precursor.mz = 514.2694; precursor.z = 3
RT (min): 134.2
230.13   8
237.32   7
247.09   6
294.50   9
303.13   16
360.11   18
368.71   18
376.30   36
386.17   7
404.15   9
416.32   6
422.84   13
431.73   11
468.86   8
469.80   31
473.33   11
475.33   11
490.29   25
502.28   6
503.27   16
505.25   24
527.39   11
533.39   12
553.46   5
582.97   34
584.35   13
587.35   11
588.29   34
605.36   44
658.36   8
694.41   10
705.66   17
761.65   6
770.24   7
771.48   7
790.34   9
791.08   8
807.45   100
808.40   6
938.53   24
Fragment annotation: 376.30 (y1), 588.29 (b3), 587.35 (y3-NH3), 582.97 (b8²⁺ or y8-H2O²⁺), 790.34 (y5 or b5-H2O)
Hits:
1. [+229.1629]-EDNYGEDIK[+229.1629]: highly likely
PTMs: a TMT 6/10/11-plex tag on the N-terminus and a TMT 6/10/11-plex tag on K9
Chemical formula: C61[13C]8H107N13[15N]2O24
Matched intensity: 19%
Bond coverage: 2 of 8
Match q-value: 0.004
Protein match: Tetratricopeptide repeat protein 14 (TTC14, Q96N46)
Location: 715-723
Species: Homo sapiens
Measured neutral mass: 1539.786 Da

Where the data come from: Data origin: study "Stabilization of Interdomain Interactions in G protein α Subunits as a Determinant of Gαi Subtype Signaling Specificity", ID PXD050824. This sample is of Homo sapiens origin. Enzyme: trypsin. Mass spectrometer Orbitrap Fusion, fragmentation CID. The fragment scans are low resolution (about ±0.5 m/z).